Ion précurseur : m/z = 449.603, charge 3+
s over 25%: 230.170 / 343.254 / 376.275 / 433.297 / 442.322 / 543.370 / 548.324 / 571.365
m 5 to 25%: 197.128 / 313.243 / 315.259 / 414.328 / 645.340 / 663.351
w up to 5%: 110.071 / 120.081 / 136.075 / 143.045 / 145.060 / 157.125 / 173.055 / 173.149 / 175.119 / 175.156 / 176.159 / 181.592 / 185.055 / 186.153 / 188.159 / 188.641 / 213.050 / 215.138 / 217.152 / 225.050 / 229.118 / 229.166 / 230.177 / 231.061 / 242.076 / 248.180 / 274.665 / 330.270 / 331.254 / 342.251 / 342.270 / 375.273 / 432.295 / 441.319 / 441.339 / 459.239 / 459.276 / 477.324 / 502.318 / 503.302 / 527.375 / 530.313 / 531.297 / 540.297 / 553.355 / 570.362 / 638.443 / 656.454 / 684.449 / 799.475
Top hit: [+229.1629]-LVEIDN[+0.9840]GK[+229.1629] [confident, 99%]
Formula: C54[13C]8H105N11[15N]2O19 | Explained intensity: 87% | Bond coverage: 7 of 7 | Observed mass: 1345.787 Da | Stretches of unproven order: none
Peak assignments: 145.060: internal-N[+0.9840]G-CO; 173.055: internal-N[+0.9840]G; 188.641: y1++; 217.152: y2++; 229.118: internal-VE; 230.170: whole tag; 231.061: internal-DN[+0.9840]; 274.665: y3++; 315.259: a1+; 343.254: b1+; 376.275: y1+; 414.328: a2+; 433.297: y2+; 442.322: b2+; 530.313: y3-H2O+; 531.297: y3-NH3+; 543.370: a3+; 548.324: y3+; 553.355: b3-H2O+; 571.365: b3+; 645.340: y4-H2O+; 656.454: a4+; 663.351: y4+; 684.449: b4+; 799.475: b5+

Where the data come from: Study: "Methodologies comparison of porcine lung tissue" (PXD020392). Sample from Sus scrofa domesticus. Recorded for this sample: material: lung tissue; tmt mix: control and hydrogen sulfide inhalation lung samples; fraction: fraction 4. Protein digestion was performed with trypsin. The instrument in this experiment was Orbitrap Fusion Lumos; ions were fragmented by HCD.